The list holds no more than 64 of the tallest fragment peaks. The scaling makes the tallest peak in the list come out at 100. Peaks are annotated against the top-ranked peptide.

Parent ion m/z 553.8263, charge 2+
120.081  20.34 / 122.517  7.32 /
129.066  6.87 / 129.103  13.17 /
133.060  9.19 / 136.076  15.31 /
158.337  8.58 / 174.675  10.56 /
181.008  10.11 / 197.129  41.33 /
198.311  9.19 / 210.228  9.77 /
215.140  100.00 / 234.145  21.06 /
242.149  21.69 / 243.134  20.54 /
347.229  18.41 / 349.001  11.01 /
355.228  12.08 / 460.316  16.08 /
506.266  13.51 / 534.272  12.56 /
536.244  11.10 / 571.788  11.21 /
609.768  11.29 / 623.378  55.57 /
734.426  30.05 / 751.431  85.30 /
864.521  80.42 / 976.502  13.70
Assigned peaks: y(1)-H2O (129.103), Y immonium (136.076), a(2) (215.140), y(2) (234.145), int. IQ (242.149), b(2) (243.134), y(3) (347.229), y(4) (460.316), y(5) (623.378), y(6) (751.431), y(7) (864.521)
Matches: {"EIIQYLLSK": 0.99}
Elemental formula: C52H87N11O15
Error: -0.2 ppm
Matched intensity: 63%
Cleavages seen: 6 of 8
Protein's organism: Spodoptera frugiperda
Residues the ladder does not order: E1-I2, S8-K9

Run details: The study covers Spodoptera frugiperda and Trichoplusia ni. Sample details: strain: High Five; material: cells; extract: tryptic peptides, high pH reversed-phase prefractionated; method: MaxQuant Andromeda peak list, HCD FTMS. Protease: trypsin. Peaks come from MaxQuant's processed lists, in which most multiply charged fragments are given as 1+.